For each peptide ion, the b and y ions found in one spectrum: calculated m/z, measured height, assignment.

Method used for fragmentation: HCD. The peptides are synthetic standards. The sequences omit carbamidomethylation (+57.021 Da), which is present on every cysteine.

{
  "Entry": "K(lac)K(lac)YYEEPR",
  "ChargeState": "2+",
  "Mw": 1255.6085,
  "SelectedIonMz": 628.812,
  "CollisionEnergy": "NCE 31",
  "mz": [175.119, 272.172, 364.187, 401.214, 401.239, 428.695, 428.708, 528.753, 530.257, 564.303, 693.320, 856.384, 985.451, 1056.500, 1082.504],
  "int": [182, 518, 27, 75, 331, 4, 4, 17, 118, 160, 286, 999, 11, 189, 5],
  "label": ["y1", "y2", "b4++", "y3", "b2", "y6++", "b5++", "y7++", "y4", "b3", "y5", "y6", "b6", "y7", "b7"]
}

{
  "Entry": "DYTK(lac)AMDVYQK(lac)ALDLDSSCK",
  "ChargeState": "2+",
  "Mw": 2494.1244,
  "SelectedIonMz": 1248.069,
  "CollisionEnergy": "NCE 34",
  "mz": [147.113, 279.098, 380.145, 580.261, 651.298, 709.319, 782.339, 897.366, 996.434, 1109.024],
  "int": [250, 683, 270, 597, 999, 340, 159, 305, 102, 108],
  "label": ["y1", "b2", "b3", "b4", "b5", "y6", "b6", "b7", "b8", "y18++"]
}

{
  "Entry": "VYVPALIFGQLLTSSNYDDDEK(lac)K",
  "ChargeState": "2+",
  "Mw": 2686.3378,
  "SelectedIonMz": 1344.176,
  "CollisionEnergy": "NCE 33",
  "mz": [263.139, 347.229, 362.207, 476.271, 530.297, 591.298, 643.381, 706.325, 756.465, 821.352, 984.416, 1098.459, 1163.576, 1185.491, 1272.523, 1373.570, 1486.654, 1599.738, 1784.818, 1931.887],
  "int": [999, 455, 194, 155, 74, 286, 215, 370, 102, 327, 259, 312, 82, 365, 575, 752, 516, 235, 213, 244],
  "label": ["b2", "y2", "b3", "y3", "b5", "y4", "b6", "y5", "b7", "y6", "y7", "y8", "y20++", "y9", "y10", "y11", "y12", "y13", "y15", "y16"]
}

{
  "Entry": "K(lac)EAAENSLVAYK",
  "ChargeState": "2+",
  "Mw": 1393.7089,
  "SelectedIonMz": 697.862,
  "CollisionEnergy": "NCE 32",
  "mz": [147.113, 310.176, 330.166, 358.167, 381.213, 397.724, 401.203, 401.682, 458.225, 462.245, 472.240, 480.282, 507.759, 543.277, 593.366, 601.283, 680.398, 715.326, 794.441, 802.358, 915.442, 923.483, 994.520, 1014.510, 1065.557, 1085.547, 1194.600],
  "int": [290, 378, 778, 4, 572, 5, 713, 16, 29, 1, 120, 278, 11, 28, 79, 52, 216, 42, 224, 60, 28, 254, 374, 19, 999, 13, 350],
  "label": ["y1", "y2", "b2", "b6++", "y3", "y7++", "b3", "b7++", "b8++", "y8++", "b4", "y4", "b9++", "b10++", "y5", "b5", "y6", "b6", "y7", "b7", "b8", "y8", "y9", "b9", "y10", "b10", "y11"]
}

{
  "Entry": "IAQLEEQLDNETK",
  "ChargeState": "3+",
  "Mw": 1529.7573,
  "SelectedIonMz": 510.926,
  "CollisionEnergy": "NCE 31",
  "mz": [147.113, 185.128, 246.127, 248.160, 303.640, 313.187, 360.182, 377.203, 424.211, 426.271, 488.733, 491.246, 553.254, 555.314, 606.273, 609.796, 673.825, 684.356, 719.357, 812.415, 847.416, 925.499, 976.458, 1105.501, 1218.585, 1283.611],
  "int": [398, 270, 13, 394, 11, 842, 70, 88, 94, 238, 12, 313, 67, 187, 999, 9, 17, 144, 645, 121, 114, 6, 61, 33, 11, 6],
  "label": ["y1", "b2", "y4++", "y2", "y5++", "b3", "y6++", "y3", "y7++", "b4", "y8++", "y4", "y9++", "b5", "y5", "y10++", "y11++", "b6", "y6", "b7", "y7", "b8", "y8", "y9", "y10", "b11"]
}

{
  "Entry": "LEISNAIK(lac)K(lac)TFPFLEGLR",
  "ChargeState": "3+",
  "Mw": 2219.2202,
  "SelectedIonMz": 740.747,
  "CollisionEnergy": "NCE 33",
  "mz": [175.119, 243.134, 345.224, 628.330, 734.420, 741.414, 831.472, 832.475, 978.541, 1079.588, 1279.704],
  "int": [473, 410, 106, 141, 131, 577, 999, 406, 220, 204, 113],
  "label": ["y1", "b2", "y3", "b6", "y6", "b7", "y7", "y13++", "y8", "y9", "y10"]
}

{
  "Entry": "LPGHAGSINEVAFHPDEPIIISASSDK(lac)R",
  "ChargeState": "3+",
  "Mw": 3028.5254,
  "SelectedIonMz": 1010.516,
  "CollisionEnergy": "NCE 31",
  "mz": [175.119, 211.144, 267.145, 268.166, 375.235, 405.224, 424.225, 476.262, 488.746, 533.283, 538.280, 620.315, 664.326, 715.862, 800.415, 821.902, 822.395, 868.944, 886.424, 934.950, 935.479, 942.479, 977.997, 991.492, 1048.034, 1092.053, 1146.590, 1149.074, 1161.647, 1249.132, 1258.700, 1270.643, 1277.643, 1293.659, 1313.161, 1328.156, 1381.691, 1387.743, 1410.202, 1430.718, 1502.770, 1527.770, 1599.822, 1642.797, 1771.840, 1954.987],
  "int": [574, 211, 98, 25, 999, 395, 84, 625, 50, 34, 137, 20, 196, 450, 300, 76, 789, 249, 226, 126, 389, 33, 155, 28, 187, 45, 17, 95, 19, 52, 311, 32, 560, 482, 281, 108, 23, 136, 30, 146, 104, 13, 522, 13, 20, 61],
  "label": ["y1", "b2", "b6++", "b3", "y2", "b4", "b9++", "b5", "b10++", "b6", "b11++", "b7", "y5", "b14++", "y14++", "b16++", "y7", "y15++", "b17++", "b18++", "y8", "y16++", "y17++", "b19++", "b20++", "y19++", "b12", "y20++", "y10", "y22++", "y11", "b25++", "y23++", "b13", "y24++", "b26++", "y25++", "y12", "y26++", "b14", "y13", "b15", "y14", "b16", "b17", "y17"]
}

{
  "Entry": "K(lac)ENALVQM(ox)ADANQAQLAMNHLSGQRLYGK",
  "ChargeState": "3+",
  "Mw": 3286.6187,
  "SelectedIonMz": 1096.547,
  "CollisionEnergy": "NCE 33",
  "mz": [147.113, 204.134, 330.166, 367.198, 444.209, 515.246, 628.330, 727.398, 942.960],
  "int": [970, 999, 462, 521, 517, 739, 768, 579, 456],
  "label": ["y1", "y2", "b2", "y3", "b3", "b4", "b5", "b6", "b17++"]
}

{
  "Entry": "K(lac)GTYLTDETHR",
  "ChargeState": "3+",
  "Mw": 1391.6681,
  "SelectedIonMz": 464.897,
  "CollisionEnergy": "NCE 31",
  "mz": [156.593, 175.119, 207.116, 258.145, 271.638, 312.178, 318.174, 329.151, 359.193, 368.697, 379.675, 413.226, 436.217, 490.732, 517.749, 522.256, 542.268, 568.273, 596.783, 609.786, 635.340, 657.295, 736.388, 758.343, 851.415, 871.427, 1034.490],
  "int": [116, 649, 434, 436, 87, 396, 93, 410, 242, 18, 500, 422, 172, 38, 45, 310, 439, 157, 93, 20, 156, 660, 22, 999, 82, 203, 9],
  "label": ["y2++", "y1", "y3++", "b2", "y4++", "y2", "b5++", "y5++", "b3", "b6++", "y6++", "y3", "y7++", "b8++", "y8++", "b4", "y4", "y9++", "y10++", "b10++", "b5", "y5", "b6", "y6", "b7", "y7", "y8"]
}

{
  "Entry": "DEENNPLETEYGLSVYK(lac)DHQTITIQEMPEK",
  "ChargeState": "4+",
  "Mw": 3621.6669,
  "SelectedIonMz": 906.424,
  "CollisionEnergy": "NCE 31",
  "mz": [147.113, 187.108, 245.077, 276.155, 317.149, 373.208, 374.119, 488.162, 488.244, 504.249, 602.205, 659.340, 699.258, 727.869, 761.350, 812.342, 874.434, 885.441, 941.385, 966.972, 975.479, 975.482, 997.468, 1016.506, 1042.432, 1060.022, 1088.566, 1116.514, 1116.564, 1145.075, 1153.508, 1171.475, 1189.613, 1226.607, 1334.538, 1341.652, 1375.127, 1391.560, 1454.731, 1569.758, 1769.874],
  "int": [431, 80, 545, 104, 11, 999, 112, 46, 9, 310, 274, 39, 134, 126, 231, 97, 152, 91, 33, 608, 327, 327, 66, 382, 40, 571, 155, 28, 120, 412, 57, 35, 89, 152, 46, 49, 47, 25, 69, 95, 10],
  "label": ["y1", "y3++", "b2", "y2", "y5++", "y3", "b3", "b4", "y8++", "y4", "b5", "y11++", "b6", "y12++", "y6", "b7", "y7", "y14++", "b8", "y15++", "y24+++", "y8", "b25+++", "y16++", "b9", "y17++", "y9", "b28+++", "y18++", "y19++", "b19++", "b10", "y10", "y20++", "b11", "y22++", "b23++", "b12", "y12", "y13", "y14"]
}

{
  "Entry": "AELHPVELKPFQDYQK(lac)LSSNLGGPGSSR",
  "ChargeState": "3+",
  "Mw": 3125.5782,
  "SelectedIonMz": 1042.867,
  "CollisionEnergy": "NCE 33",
  "mz": [136.073, 175.119, 201.087, 226.119, 262.151, 451.230, 503.257, 560.279, 617.300, 730.379, 730.384, 776.394, 844.427, 889.478, 931.459, 1018.491, 1131.575, 1331.691, 1463.756],
  "int": [152, 436, 202, 474, 87, 968, 121, 245, 590, 195, 195, 130, 272, 198, 359, 999, 701, 431, 123],
  "label": ["imm(Y)", "y1", "b2", "b4++", "y2", "b4", "y5", "y6", "y7", "y14++", "y8", "b7", "y9", "b8", "y10", "y11", "y12", "y13", "y26++"]
}

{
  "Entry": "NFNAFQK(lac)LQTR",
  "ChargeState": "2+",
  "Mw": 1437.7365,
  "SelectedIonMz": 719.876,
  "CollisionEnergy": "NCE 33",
  "mz": [175.119, 262.119, 276.167, 376.162, 404.225, 447.199, 496.780, 517.309, 717.425, 845.484, 992.552, 1063.589, 1177.632],
  "int": [297, 630, 205, 311, 291, 187, 35, 429, 568, 781, 999, 712, 899],
  "label": ["y1", "b2", "y2", "b3", "y3", "b4", "y7++", "y4", "y5", "y6", "y7", "y8", "y9"]
}

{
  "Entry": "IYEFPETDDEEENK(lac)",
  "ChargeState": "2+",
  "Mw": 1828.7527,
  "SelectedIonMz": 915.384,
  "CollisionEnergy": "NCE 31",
  "mz": [219.134, 277.155, 333.177, 406.197, 462.219, 553.266, 639.254, 650.318, 712.789, 720.305, 835.332, 858.842, 950.359, 1051.406, 1110.463, 1180.449, 1277.502, 1424.570, 1553.613, 1611.633],
  "int": [24, 999, 56, 587, 83, 99, 178, 18, 38, 106, 54, 6, 81, 171, 17, 137, 776, 146, 18, 16],
  "label": ["y1", "b2", "y2", "b3", "y3", "b4", "y10++", "b5", "y11++", "y5", "y6", "y13++", "y7", "y8", "b9", "y9", "y10", "y11", "y12", "b13"]
}